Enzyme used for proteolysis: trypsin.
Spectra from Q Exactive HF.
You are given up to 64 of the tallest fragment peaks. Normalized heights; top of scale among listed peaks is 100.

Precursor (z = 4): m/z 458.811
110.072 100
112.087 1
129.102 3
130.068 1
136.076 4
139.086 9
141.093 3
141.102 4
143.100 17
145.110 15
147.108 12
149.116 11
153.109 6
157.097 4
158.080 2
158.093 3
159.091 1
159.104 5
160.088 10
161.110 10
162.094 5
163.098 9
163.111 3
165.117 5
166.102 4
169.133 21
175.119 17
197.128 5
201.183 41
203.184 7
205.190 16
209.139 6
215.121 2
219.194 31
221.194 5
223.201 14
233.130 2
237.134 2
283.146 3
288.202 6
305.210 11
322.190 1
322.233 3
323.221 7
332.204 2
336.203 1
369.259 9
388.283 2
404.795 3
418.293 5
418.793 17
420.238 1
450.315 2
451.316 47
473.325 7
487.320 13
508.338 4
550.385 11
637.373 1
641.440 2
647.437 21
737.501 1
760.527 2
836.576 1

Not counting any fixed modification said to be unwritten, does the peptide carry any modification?
Yes; an iTRAQ 8-plex tag on the N-terminus, an iTRAQ 8-plex tag on K1 and an iTRAQ 8-plex tag on K8.

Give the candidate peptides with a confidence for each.
[iTRAQ8plex]-K[iTRAQ8plex]VHVLPVK[iTRAQ8plex]
Certainty: secure, 99%

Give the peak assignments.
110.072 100 imm. H
112.087 1 ?
129.102 3 ?
130.068 1 ?
136.076 4 ?
139.086 9 ?
141.093 3 ?
141.102 4 ?
143.100 17 ?
145.110 15 ?
147.108 12 ?
149.116 11 ?
153.109 6 ?
157.097 4 ?
158.080 2 ?
158.093 3 ?
159.091 1 ?
159.104 5 ?
160.088 10 ?
161.110 10 ?
162.094 5 ?
163.098 9 ?
163.111 3 ?
165.117 5 ?
166.102 4 ?
169.133 21 ?
175.119 17 ?
197.128 5 ?
201.183 41 ?
203.184 7 ?
205.190 16 ?
209.139 6 ?
215.121 2 ?
219.194 31 ?
221.194 5 ?
223.201 14 ?
233.130 2 ?
237.134 2 ?
283.146 3 ?
288.202 6 ?
305.210 11 whole tag
322.190 1 ?
322.233 3 ?
323.221 7 ?
332.204 2 ?
336.203 1 int VHV
369.259 9 b1(2+)
388.283 2 ?
404.795 3 ?
418.293 5 ?
418.793 17 b2(2+)
420.238 1 ?
450.315 2 ?
451.316 47 y1
473.325 7 ?
487.320 13 b3(2+)
508.338 4 ?
550.385 11 y2
637.373 1 ?
641.440 2 ?
647.437 21 y3
737.501 1 ?
760.527 2 y4
836.576 1 b2

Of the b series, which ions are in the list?
b1, b2 and b3.

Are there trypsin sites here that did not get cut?
1 altogether: after K1.

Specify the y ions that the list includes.
y1, y2, y3 and y4.

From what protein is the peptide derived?
High mobility group AT-hook 1a (A0A3Q1FXK9), residues 87 to 94.